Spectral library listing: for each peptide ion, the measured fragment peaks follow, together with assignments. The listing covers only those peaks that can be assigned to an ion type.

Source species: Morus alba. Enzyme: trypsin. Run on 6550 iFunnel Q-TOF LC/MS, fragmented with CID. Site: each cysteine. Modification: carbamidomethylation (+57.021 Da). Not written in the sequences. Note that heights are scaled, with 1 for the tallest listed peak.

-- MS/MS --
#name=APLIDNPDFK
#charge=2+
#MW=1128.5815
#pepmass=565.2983
70.06;0.31 (imm. P)
86.09;0.58 (imm. L/I)
129.10;0.29 (y1-H2O+)
141.10;0.46 (a2+)
147.11;0.35 (y1+)
169.10;0.72 (b2+)
282.18;0.30 (b3+)
294.18;0.37 (y2+)
395.26;0.20 (b4+)
481.25;0.35 (y8++)
529.78;1.00 (y9++)
556.29;0.51 (prec-H2O++)
735.34;0.19 (y6+)
848.43;0.22 (y7+)
Reliability: 0.99

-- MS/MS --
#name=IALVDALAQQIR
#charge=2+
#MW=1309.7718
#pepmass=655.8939
72.08;0.47 (imm. V)
86.10;1.00 (imm. L/I)
175.12;0.36 (y1+)
185.13;0.57 (b2+)
288.20;0.21 (y2+)
298.22;0.58 (b3+)
328.19;0.19 (int(LVD))
512.31;0.21 (b5+)
544.31;0.33 (y4+)
615.36;0.58 (y5+)
728.43;0.32 (y6+)
799.47;0.20 (y7+)
914.51;0.71 (y8+)
1013.57;0.21 (y9+)
1126.65;0.17 (y10+)
Reliability: 0.99

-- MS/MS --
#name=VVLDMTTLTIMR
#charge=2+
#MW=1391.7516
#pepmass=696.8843
72.08;0.58 (imm. V)
74.06;0.15 (imm. T)
86.10;0.65 (imm. L/I)
171.15;0.93 (a2+)
199.14;1.00 (b2+)
306.16;0.15 (y2+)
312.23;0.14 (b3+)
520.29;0.30 (y4+)
734.42;0.26 (y6+)
835.47;0.22 (y7+)
1081.53;0.37 (y9+)
1176.61;0.15 (y10-H2O+)
1194.62;0.32 (y10+)
Reliability: 0.99